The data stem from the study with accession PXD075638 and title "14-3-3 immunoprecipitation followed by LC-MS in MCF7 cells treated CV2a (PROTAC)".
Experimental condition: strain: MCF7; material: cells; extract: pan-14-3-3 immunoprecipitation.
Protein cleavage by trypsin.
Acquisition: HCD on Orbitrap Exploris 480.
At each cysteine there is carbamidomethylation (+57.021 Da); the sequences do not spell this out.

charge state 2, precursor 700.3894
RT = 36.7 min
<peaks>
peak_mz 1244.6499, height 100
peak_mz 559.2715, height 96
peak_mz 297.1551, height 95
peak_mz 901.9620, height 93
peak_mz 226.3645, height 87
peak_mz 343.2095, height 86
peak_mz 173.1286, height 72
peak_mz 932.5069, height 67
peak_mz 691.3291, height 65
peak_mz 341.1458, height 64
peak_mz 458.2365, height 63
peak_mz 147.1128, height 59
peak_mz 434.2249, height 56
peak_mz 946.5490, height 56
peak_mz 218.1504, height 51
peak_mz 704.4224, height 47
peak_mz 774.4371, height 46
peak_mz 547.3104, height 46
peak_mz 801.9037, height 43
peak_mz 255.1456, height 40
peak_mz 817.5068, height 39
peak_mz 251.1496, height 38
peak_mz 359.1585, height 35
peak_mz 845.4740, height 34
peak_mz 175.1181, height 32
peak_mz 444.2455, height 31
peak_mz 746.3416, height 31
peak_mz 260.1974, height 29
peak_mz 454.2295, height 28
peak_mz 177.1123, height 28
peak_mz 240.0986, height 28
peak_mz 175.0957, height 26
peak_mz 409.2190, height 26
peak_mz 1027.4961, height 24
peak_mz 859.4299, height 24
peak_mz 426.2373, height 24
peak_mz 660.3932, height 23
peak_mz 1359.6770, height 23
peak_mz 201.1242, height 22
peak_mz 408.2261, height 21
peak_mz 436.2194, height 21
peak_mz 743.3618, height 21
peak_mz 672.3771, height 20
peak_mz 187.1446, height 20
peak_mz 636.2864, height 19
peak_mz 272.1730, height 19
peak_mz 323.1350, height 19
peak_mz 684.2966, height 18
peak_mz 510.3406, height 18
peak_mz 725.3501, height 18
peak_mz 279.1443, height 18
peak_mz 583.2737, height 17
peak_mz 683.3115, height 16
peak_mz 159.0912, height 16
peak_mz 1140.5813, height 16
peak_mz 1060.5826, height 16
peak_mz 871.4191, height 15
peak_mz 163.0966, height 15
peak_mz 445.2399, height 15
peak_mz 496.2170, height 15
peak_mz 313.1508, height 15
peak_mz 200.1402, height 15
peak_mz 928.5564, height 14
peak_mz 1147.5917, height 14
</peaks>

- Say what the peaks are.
  147.11: y1 +K, 260.20: y2 +L, 510.34: y4 +HI, 704.42: y6 +GH, 817.51: y7 +L, 946.55: y8 +E, 240.10: b2 +[Gln->pyro-Glu]-QQ, 341.15: b3 +T, 454.23: b4 +I, 583.27: b5 +E, 1027.50: b9, 1140.58: b10 +I, 323.14: b3-H2O, 436.22: b4-H2O, 313.15: a3, 426.24: a4

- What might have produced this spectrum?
  [Gln->pyro-Glu]-QQTIELGHHILK, high